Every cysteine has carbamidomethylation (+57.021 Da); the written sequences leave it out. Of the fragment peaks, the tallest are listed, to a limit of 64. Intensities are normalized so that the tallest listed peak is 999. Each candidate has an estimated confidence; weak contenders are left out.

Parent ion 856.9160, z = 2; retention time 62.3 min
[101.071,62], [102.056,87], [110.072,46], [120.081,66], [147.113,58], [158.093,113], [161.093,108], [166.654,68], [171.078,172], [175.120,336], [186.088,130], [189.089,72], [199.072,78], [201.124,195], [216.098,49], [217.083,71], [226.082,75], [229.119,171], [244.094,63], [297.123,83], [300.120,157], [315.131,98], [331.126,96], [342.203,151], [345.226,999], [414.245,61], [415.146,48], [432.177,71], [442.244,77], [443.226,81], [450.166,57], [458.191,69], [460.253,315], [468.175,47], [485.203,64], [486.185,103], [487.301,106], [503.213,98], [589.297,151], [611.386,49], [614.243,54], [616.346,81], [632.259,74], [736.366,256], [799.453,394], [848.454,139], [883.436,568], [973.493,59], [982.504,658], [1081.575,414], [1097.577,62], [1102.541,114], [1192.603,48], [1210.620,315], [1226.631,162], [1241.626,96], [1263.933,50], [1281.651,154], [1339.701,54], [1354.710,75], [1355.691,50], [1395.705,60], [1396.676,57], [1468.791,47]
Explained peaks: immonium E at 102.06; immonium F at 120.08; y1-NH3 at 158.09; a2 at 161.09; b2-H2O at 171.08; y1 at 175.12; int(NA) at 186.09; b2 at 189.09; int(SE-H2O) at 199.07; int(EV-CO) at 201.12; int(EN-CO) at 216.10; int(SE) at 217.08; int(EN-H2O) at 226.08; int(EV) at 229.12; int(EN) at 244.09; int(ENA-H2O) at 297.12; b3-H2O at 300.12; int(ENA) at 315.13; int(SEN) at 331.13; y3 at 345.23; b4-NH3 at 415.15; b4 at 432.18; y4-H2O at 442.24; y4-NH3 at 443.23; y4 at 460.25; b5-H2O at 485.20; b5-NH3 at 486.19; b5 at 503.21; y5 at 589.30; b6-H2O at 614.24; b6 at 632.26; y6 at 736.37; y7 at 883.44; y8 at 982.50; y9 at 1081.58; y10-H2O at 1192.60; y10 at 1210.62; y11 at 1281.65; y12 at 1395.71
Ranking:
#1 TSENAEVVFFEN[Deamidated]GLR (secure)
Mods: deamidation on N12
Molecular formula: C75H113N19O27
Theoretical neutral mass: 1711.8053 Da
Precursor mass error: +7.1 ppm
Explained intensity: 76%
Protein match: Obscurin (OBSCN, Q5VST9)
Protein positions: 4382-4396
Neutral mass: 1711.817 Da
Residues whose order the peaks leave open: T1-S2, G13-L14

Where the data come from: Source organism: Homo sapiens. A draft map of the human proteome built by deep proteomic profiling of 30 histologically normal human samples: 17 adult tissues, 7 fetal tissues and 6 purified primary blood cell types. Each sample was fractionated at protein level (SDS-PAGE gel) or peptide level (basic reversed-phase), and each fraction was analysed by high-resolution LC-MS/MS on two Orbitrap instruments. Recorded for this sample: clinical group: histologically normal; time: adult; material: heart; extract: basic reversed-phase peptide fractionation; method: basic reversed-phase fractionation, LTQ Orbitrap Velos; fraction: 20. Tandem mass spectra were obtained by HCD.